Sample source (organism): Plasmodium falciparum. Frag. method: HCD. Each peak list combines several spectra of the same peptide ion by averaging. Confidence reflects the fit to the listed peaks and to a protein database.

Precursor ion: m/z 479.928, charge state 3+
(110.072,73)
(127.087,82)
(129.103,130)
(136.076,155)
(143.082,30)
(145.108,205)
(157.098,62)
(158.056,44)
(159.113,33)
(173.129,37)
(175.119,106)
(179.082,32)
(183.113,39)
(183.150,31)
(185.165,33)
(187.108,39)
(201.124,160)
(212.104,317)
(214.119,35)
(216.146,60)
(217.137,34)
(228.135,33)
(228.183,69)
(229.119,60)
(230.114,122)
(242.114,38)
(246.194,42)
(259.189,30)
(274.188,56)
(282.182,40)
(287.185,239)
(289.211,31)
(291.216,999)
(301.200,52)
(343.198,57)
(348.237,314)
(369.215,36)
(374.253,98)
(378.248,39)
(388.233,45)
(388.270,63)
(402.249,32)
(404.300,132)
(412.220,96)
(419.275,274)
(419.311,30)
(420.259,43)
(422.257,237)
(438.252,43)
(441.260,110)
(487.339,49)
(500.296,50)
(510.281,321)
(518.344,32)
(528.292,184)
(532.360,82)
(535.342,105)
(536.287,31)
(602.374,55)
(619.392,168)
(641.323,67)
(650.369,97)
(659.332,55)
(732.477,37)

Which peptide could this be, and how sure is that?
#1 (+144.10)-AAPGSM(+15.99)IDLMK(+144.10) (90%)
#2 (+144.10)-AAPGSMIDLM(+15.99)K(+144.10) (10%)
These differ only in where the modification sits.

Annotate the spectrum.
145.108 is whole tag, 216.146 is b1, 242.114 is int(PGS), 259.189 is a2, 274.188 is y1-17, 287.185 is b2, 291.216 is y1, 422.257 is y2, 441.260 is b4, 500.296 is a5, 510.281 is b5-18, 528.292 is b5, 535.342 is y3, 650.369 is y4